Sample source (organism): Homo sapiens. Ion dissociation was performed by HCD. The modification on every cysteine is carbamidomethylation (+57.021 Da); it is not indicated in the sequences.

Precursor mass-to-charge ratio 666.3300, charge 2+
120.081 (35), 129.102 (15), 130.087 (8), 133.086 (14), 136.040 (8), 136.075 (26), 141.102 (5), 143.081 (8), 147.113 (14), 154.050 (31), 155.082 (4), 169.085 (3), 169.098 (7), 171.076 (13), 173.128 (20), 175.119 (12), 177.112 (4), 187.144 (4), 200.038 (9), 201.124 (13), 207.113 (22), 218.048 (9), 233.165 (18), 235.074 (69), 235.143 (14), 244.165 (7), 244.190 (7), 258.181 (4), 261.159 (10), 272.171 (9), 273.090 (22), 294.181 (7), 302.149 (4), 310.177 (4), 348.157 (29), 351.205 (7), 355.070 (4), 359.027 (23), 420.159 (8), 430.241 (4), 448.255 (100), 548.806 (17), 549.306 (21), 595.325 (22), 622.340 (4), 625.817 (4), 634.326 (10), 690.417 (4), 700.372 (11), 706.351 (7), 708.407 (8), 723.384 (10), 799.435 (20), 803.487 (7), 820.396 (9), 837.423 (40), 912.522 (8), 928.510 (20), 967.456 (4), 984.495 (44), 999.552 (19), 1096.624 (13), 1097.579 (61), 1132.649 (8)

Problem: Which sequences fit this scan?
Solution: SM[Oxidation]LFNQFPGFK
Probability correct: 99%
Not ruled out: n/a

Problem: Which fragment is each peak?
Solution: y1 at 147.11, y2 at 294.18, y3 at 351.21, y4 at 448.26, y5 at 595.33, y6 at 723.38, y7 at 837.42, y8 at 984.50, y9 at 1097.58, b2 at 235.07, b3 at 348.16, y1-H2O at 129.10, y1-NH3 at 130.09, y4-H2O at 430.24, y6-NH3 at 706.35, y7-NH3 at 820.40, y8-NH3 at 967.46, b2-CH4SO at 171.08, p-CH4SO++ at 634.33, internal-PG at 155.08, internal-LF-CO at 233.17, internal-LF at 261.16, internal-FPG at 302.15, imm(F) at 120.08